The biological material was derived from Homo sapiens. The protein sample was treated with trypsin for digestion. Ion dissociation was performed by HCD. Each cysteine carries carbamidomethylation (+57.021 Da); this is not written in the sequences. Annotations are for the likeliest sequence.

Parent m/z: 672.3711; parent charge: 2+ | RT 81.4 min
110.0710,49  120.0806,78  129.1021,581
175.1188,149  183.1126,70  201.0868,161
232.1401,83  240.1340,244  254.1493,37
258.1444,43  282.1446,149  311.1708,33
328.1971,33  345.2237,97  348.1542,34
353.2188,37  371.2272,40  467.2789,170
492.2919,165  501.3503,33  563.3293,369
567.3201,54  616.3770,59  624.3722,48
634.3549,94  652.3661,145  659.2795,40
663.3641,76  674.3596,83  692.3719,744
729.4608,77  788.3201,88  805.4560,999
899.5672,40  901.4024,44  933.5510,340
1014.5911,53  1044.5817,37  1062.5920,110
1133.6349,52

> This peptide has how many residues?
Length: 12 residues.

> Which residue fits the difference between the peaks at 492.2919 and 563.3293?
Gap: 71.0374 | Match: alanine (A) | Residue mass: 71.0371

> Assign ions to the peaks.
175.1188	y1 +R
232.1401	y2 +G
345.2237	y3 +L
492.2919	y4 +F
563.3293	y5 +A
692.3719	y6 +E
805.4560	y7 +L
933.5510	y8 +K
467.2789	y8^2
1062.5920	y9 +E
1133.6349	y10 +A
567.3201	y10^2
282.1446	b3 +[Gln->pyro-Glu]-QVA
652.3661	b6 +EKL
328.1971	y3-NH3
674.3596	y6-H2O
1044.5817	y9-H2O
634.3549	b6-H2O
183.1126	a2
254.1493	a3
624.3722	a6
663.3641	precursor-H2O^2
201.0868	AE internal
240.1340	EK-H2O internal
258.1444	EK internal
348.1542	EAF internal
353.2188	EKL-H2O internal
371.2272	EKL internal
120.0806	F immonium

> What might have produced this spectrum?
  [Gln->pyro-Glu]-QVAEKLEAFLGR | 99%